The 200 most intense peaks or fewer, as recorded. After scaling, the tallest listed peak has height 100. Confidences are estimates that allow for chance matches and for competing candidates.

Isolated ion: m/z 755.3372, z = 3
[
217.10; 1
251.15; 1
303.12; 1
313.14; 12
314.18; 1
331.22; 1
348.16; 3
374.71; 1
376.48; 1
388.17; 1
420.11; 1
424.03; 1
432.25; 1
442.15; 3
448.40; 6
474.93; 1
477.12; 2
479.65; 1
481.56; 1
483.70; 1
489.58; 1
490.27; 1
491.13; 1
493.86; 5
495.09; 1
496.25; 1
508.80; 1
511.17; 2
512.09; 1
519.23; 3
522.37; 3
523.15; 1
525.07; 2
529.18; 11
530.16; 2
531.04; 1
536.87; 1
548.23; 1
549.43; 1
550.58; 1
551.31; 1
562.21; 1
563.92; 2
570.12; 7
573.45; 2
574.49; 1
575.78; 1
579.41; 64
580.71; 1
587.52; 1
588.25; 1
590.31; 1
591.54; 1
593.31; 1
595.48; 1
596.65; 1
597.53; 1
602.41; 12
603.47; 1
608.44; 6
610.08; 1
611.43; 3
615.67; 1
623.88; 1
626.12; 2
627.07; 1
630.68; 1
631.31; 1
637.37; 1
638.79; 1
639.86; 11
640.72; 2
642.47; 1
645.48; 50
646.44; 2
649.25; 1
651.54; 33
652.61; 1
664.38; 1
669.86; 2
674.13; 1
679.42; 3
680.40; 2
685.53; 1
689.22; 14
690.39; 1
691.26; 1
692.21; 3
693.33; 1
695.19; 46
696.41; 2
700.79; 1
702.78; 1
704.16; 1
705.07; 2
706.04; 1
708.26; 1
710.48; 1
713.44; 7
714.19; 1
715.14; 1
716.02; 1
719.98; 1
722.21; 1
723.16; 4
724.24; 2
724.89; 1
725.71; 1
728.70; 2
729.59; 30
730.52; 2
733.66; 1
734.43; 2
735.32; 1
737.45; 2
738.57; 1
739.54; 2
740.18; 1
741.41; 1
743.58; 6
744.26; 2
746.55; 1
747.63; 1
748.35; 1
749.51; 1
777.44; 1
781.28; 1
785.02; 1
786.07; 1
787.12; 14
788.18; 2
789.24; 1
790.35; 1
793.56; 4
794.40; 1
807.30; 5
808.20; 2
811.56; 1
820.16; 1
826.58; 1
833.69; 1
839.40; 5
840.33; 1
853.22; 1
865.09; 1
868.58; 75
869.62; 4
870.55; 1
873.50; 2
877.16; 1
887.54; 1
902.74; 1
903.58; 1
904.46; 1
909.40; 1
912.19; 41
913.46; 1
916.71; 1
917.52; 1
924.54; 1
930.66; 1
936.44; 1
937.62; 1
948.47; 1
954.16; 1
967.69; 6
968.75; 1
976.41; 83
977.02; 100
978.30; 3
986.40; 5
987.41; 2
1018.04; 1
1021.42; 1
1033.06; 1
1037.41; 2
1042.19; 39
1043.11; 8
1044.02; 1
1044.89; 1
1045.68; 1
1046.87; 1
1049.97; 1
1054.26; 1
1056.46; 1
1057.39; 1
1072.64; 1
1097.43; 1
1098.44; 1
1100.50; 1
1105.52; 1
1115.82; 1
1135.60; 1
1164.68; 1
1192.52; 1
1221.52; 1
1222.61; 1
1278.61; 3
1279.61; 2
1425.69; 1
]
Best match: (+229.16)-TTSC(+57.02)C(+57.02)FGGK(+229.16)DYSEMY, 99%
Modifications: a TMT 6/10/11-plex tag on the N-terminus, carbamidomethylation on C4, carbamidomethylation on C5 and a TMT 6/10/11-plex tag on K9; Elemental formula: C91[13C]8H148N20[15N]2O32S3; Precursor error: -4.6 ppm; Backbone bonds with an ion: 11 of 14; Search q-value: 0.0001; Specificity: one end was not made by the enzyme; Residues the ladder does not order: T1-S3, G8-K9
Peaks accounted for:
y2+	313.14
y3+	442.15
y4-H2O+	511.17
b3+	519.23
b7++	522.37
y4+	529.18
y4+ M+1	530.16
y8-H2O++	602.41
y8++	611.43
y9++	639.86
b4+	679.42
b4+ M+1	680.40
y5+	692.21
y5+ M+1	693.33
y10++	713.44
b9++	729.59
b10++	787.12
y11++	793.56
y6+	807.30
y6+ M+1	808.20
b5+	839.40
b5+ M+1	840.33
b11++	868.58
y12++	873.50
b12++	912.19
b13++	976.41
b6+	986.40
b6+ M+1	987.41
b14++	1042.19
y9+	1278.61
y9+ M+1	1279.61

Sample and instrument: The sample originates from Rattus norvegicus. Sample details: strain: Han Wistar (RjHan:WI); time: 12 weeks on diet; diet: CDAA and CSAA animals mixed in one TMT plex. Enzymatic digestion was performed using trypsin. Mass spectrometer Orbitrap Fusion Lumos, fragmentation CID. Low-resolution MS/MS; allow 0.5 m/z on fragment masses.